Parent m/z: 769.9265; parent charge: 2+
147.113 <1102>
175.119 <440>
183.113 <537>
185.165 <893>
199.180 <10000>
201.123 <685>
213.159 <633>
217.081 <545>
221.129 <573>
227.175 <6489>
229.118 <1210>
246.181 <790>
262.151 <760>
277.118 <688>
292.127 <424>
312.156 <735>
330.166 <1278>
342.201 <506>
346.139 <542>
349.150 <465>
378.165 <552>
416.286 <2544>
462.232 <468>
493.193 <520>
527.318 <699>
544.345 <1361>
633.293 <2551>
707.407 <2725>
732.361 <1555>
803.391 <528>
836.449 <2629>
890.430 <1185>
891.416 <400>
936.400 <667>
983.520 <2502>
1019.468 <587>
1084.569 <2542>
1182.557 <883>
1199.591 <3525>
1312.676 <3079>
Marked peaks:
- y1, 147.113
- y2, 246.181
- y4, 416.286
- y5, 544.345
- y6, 707.407
- y7, 836.449
- y8, 983.520
- y9, 1084.569
- y10, 1199.591
- y11, 1312.676
- b2, 227.175
- y5-NH3, 527.318
- y10-NH3, 1182.557
- a2, 199.180
- internal LV-CO, 185.165
- internal LD-CO, 201.123
- internal LV, 213.159
- internal DT, 217.081
- internal LD, 229.118
- internal FE, 277.118
- internal YQ, 292.127
- internal LDT-H2O, 312.156
- internal LDT, 330.166
- internal LLD, 342.201
- internal YQG, 349.150
- internal TFE, 378.165
- internal YQGL, 462.232
- internal DTFE, 493.193
Possible peptides:
1. LLLDTFEYQGLVK (99%)
Formula: C73H115N15O21
Monoisotopic mass: 1537.8392 Da
Precursor mass error: -0.5 ppm
Share of listed intensity explained: 83%
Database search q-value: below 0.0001
Protein match: Centromere protein V (CENPV, Q7Z7K6)
Organism: Homo sapiens
Residues whose order the peaks leave open: G10-L11

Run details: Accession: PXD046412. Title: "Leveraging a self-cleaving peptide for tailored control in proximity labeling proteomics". This one is from Homo sapiens. Sample details: material: cells; extract: streptavidin pull-down of biotinylated proteins. Proteolysis: trypsin. Acquired on Q Exactive HF. Processing: isotope clusters collapsed and converted to charge 1; other peaks left as measured.